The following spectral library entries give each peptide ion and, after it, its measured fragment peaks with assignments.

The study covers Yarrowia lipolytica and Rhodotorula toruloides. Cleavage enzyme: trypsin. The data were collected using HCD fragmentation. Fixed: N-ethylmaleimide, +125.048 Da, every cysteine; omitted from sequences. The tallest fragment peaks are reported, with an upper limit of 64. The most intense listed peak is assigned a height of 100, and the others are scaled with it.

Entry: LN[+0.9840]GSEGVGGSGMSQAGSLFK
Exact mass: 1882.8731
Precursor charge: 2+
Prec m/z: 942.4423
       mz rel. int. annotation
=============================
  129.102         2     y1-18
  136.285         4
  147.113         6        y1
  148.217        11
  148.238         3
  178.324         4
  242.076         2 internal-N[+0.9840]GS-18
  260.088         2 internal-N[+0.9840]GS
  286.140         3        b3
  294.182        12        y2
  327.164         2
  345.176         4        a4
  353.109         2
  355.161         3     b4-18
  371.124         4
  373.172         4        b4
  389.132         6 internal-N[+0.9840]GSE
  407.267         2        y3
  428.141         4
  446.153         4
  466.197         2
  474.218         3        a5
  484.203         3     b5-18
  494.300         3        y4
  502.215         4        b5
  517.226         5
  527.213         5
  531.245         3        a6
  541.230         2     b6-18
  545.224         9
  551.324        13        y5
  559.241         3        b6
  574.418         2
  612.303         2
  622.358        10        y6
  630.311        10        a7
  640.292         4     b7-18
  658.308        11        b7
  671.345         4
  715.324         4        b8
  732.399         3     y7-18
  750.420         2        y7
  799.877         2   y17(2+)
  828.392         3   y18(2+)
  837.449        13        y8
  878.445         2
  885.913         4   y19(2+)
  910.462         9
  924.438         6
  933.443        19 precursor-18(2+)
  950.770         2
  968.484         4        y9
 1025.512        15       y10
 1029.423         3    b12-18
 1047.448         2       b12
 1112.546        13       y11
 1134.467         3       b13
 1162.638         3
 1169.567        24       y12
 1208.565         4    y13-18
 1226.589       100       y13
 1325.660        13       y14
 1382.680        28       y15
 1511.723         7       y16
$$$$
Certainty: 98%